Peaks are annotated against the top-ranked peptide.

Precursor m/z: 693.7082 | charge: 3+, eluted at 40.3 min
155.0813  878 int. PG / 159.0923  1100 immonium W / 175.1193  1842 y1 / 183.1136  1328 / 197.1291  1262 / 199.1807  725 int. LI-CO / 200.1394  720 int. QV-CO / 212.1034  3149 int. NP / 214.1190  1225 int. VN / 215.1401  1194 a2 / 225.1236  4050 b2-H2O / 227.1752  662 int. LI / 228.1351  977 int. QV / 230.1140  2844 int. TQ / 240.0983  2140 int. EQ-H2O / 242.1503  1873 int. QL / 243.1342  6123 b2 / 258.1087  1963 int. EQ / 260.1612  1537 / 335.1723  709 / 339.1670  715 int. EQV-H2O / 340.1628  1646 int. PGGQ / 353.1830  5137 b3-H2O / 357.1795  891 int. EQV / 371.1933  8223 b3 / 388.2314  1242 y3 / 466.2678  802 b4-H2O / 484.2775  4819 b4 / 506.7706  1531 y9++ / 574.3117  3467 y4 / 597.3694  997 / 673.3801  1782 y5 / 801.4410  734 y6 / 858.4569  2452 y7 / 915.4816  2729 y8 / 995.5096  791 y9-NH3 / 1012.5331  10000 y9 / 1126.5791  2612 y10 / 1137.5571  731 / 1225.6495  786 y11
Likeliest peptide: [Formyl]-ITQLIEQVNPGGQVWNVR, 90%
Elemental formula: C92H147N27O28 | Calculated mass: 2078.0909 Da | Bonds covered: 13 of 17 | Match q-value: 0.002 | Precursor neutral mass: 2078.103 Da | Order taken from the database: I1-T2, I5-Q7, N16-V17

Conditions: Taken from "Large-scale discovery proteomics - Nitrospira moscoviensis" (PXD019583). Sample from Nitrospira moscoviensis. Conditions of this sample: strain: M-1; genome: NZ_CP011801.1; material: cells; medium: NOB mineral salts medium with nitrite; setting: membrane bioreactor, steady state; extract: membrane protein fraction (DDM solubilised). Proteins were digested with trypsin. Mass spectrometer used: Q Exactive.